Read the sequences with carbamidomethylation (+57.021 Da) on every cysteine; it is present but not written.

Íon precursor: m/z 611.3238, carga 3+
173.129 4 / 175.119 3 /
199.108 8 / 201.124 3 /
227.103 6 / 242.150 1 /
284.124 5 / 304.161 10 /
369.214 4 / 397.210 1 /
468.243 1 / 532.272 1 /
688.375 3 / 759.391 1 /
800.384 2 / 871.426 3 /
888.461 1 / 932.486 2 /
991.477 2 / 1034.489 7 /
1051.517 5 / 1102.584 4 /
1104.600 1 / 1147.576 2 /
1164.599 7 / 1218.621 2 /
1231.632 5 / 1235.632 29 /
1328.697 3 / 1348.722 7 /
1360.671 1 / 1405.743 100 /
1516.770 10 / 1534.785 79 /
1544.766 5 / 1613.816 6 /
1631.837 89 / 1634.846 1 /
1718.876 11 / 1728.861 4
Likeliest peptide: LSPEGIAIYAERVEER
Chance of being right: 0.99
Mods: none
Explained intensity: 93%
Protein's organism: Candida albicans
Annotated peaks: 173.129 (a2); 175.119 (y1); 199.108 (internal-PE-CO); 201.124 (b2); 227.103 (internal-PE); 242.150 (internal-GIA); 284.124 (internal-PEG); 304.161 (y2); 397.210 (internal-PEGI); 468.243 (internal-PEGIA); 532.272 (y4); 688.375 (y5); 759.391 (y13-NH3^2+); 800.384 (y6-NH3); 871.426 (y7-NH3); 888.461 (y7); 1034.489 (y8-NH3); 1051.517 (y8); 1147.576 (y9-NH3); 1164.599 (y9); 1218.621 (y10-NH3); 1235.632 (y10); 1348.722 (y11); 1405.743 (y12); 1516.770 (y13-H2O); 1534.785 (y13); 1613.816 (y14-H2O); 1631.837 (y14); 1718.876 (y15)

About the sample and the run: Taxonomy: Candida albicans. Experimental condition: strain: T0; genotype: wild type; material: cells; medium: YPD; time: exponential phase (OD 1.0-1.5). Peptides were generated by digestion with trypsin. Mass spectrometer used: Q Exactive.